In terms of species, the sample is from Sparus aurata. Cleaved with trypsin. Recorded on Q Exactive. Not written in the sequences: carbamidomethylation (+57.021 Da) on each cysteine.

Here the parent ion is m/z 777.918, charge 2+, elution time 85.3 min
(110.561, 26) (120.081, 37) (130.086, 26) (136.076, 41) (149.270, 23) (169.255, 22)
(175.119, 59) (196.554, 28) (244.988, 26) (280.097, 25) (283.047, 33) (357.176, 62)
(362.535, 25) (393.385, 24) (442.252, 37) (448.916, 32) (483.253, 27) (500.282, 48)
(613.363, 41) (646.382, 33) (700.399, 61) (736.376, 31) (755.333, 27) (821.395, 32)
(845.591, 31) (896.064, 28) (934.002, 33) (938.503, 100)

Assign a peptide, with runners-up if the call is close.
LNEFITHSLPLDR
Est. probability: 99%
Competing matches: none

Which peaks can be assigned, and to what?
120.081: imm. F, 175.119: y1, 357.176: b3, 483.253: y4-NH3, 500.282: y4, 613.363: y5, 700.399: y6, 938.503: y8